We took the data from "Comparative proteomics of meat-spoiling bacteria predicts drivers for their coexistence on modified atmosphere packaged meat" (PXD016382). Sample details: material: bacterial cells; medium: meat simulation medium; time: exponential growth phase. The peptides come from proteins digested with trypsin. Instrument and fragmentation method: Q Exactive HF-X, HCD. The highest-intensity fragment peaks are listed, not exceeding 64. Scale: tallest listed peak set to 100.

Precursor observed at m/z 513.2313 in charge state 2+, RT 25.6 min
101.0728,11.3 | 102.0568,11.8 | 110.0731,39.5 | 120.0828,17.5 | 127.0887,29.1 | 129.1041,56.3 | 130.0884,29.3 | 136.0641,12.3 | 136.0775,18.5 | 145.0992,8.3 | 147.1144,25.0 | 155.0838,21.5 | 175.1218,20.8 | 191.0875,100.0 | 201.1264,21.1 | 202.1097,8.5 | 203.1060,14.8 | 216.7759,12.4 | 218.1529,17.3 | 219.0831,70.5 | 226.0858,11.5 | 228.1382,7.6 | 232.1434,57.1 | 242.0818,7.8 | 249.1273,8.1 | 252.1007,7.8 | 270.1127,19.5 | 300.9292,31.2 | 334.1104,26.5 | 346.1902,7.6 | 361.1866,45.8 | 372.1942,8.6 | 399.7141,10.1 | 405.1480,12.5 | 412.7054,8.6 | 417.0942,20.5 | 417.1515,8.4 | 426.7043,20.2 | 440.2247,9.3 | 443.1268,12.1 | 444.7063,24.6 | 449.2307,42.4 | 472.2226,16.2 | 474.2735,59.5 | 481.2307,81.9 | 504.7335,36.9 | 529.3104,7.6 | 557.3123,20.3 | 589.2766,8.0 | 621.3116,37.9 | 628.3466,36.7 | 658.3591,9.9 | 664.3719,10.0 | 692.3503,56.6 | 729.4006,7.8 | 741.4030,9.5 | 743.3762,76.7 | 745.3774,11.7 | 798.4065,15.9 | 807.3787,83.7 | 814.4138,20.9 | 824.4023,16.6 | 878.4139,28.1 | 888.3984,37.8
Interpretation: M(ox)ADAM(ox)IEGR
Posterior probability: 99%
Alternatives: -
Calculated monoisotopic mass: 1024.4318 Da
Mass error: +15.9 ppm
Bond coverage: 8 of 8
Order not fixed by the main ion series: none
Annotation:
- 102.06: E immonium
- 155.08: b2-CH4SO
- 175.12: y1
- 191.09: a2
- 219.08: b2
- 232.14: y2
- 270.11: b3-CH4SO
- 334.11: b3
- 361.19: y3
- 405.15: b4
- 474.27: y4
- 481.23: prec-CH4SO 2+
- 557.31: y5-CH4SO
- 621.31: y5
- 628.35: y6-CH4SO
- 692.35: y6
- 743.38: y7-CH4SO
- 807.38: y7
- 814.41: y8-CH4SO
- 878.41: y8